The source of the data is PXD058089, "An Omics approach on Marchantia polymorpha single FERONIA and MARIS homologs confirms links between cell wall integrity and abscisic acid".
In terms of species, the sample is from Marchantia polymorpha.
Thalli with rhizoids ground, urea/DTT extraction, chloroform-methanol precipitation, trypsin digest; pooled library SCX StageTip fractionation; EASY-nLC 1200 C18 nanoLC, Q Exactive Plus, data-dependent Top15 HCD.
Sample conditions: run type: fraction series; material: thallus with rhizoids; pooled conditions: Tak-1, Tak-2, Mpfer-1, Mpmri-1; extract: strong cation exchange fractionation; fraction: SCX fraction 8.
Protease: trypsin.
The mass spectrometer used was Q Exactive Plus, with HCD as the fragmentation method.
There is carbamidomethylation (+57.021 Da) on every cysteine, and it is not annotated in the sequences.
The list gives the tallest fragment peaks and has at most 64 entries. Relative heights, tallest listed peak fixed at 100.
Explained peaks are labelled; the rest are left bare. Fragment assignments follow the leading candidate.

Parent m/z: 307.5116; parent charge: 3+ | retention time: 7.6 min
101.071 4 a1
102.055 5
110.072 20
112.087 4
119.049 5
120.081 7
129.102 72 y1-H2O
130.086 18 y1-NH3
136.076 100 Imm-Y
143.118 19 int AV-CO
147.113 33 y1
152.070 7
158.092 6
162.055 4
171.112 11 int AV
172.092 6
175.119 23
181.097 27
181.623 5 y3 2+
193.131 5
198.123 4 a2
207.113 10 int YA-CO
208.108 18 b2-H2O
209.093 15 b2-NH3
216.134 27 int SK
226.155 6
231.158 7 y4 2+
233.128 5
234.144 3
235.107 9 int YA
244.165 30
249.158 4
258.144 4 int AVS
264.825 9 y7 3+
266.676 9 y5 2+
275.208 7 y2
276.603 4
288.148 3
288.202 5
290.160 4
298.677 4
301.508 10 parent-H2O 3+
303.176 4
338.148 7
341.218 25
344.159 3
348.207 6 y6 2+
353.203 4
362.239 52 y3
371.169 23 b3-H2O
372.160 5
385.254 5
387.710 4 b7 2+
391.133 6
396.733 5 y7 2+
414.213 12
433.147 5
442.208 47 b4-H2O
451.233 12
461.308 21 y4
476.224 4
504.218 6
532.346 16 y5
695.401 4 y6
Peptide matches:
- QPYAVSKK - 0.99
Modified residues: none
Elemental formula: C42H69N11O12
Precursor error: +0.3 ppm
Share of listed intensity explained: 67%
Cleavages seen: 7 of 7
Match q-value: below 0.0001
Neutral mass: 919.513 Da